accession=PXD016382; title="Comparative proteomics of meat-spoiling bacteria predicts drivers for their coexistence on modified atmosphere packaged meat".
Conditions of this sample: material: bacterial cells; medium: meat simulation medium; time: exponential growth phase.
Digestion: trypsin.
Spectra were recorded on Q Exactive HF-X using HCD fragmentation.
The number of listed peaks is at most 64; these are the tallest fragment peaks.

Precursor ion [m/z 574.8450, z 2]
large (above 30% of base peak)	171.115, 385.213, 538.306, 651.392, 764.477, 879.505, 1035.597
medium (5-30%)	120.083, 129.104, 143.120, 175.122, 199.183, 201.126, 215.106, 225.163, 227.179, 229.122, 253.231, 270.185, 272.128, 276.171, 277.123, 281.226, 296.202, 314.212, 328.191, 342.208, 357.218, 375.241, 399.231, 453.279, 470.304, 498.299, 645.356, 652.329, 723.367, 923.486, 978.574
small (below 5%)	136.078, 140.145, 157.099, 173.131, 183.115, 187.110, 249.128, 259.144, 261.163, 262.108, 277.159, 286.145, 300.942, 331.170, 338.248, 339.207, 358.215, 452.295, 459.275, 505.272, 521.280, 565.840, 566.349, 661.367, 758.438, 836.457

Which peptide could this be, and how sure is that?
LGVDILYVTR (confidence 0.99)

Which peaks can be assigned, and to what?
879.51 (y7) | 651.39 (y5) | 538.31 (y4) | 1035.60 (y9) | 764.48 (y6) | 385.21 (b4) | 171.12 (b2) | 199.18 (internal-IL-CO) | 375.24 (y3) | 227.18 (internal-IL) | 175.12 (y1) | 978.57 (y8) | 272.13 (internal-GVD) | 470.30 (a5) | 201.13 (internal-VT) | 276.17 (y2) | 270.19 (b3) | 498.30 (b5) | 129.10 (internal-GV-CO) | 342.21 (internal-DIL) | 229.12 (internal-DI) | 143.12 (a2) | 215.11 (internal-VD) | 328.19 (internal-VDI) | 357.22 (a4) | 173.13 (internal-VT-CO) | 259.14 (y2-NH3) | 157.10 (internal-GV) | 183.12 (internal-VT-H2O) | 565.84 (precursor-H2O^2) | 136.08 (Y immonium) | 521.28 (y4-NH3) | 358.22 (y3-NH3) | 187.11 (internal-VD-CO) | 505.27 (internal-DILY) | 277.16 (internal-LY)

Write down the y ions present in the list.
y1, y2, y3, y4, y5, y6, y7, y8 and y9.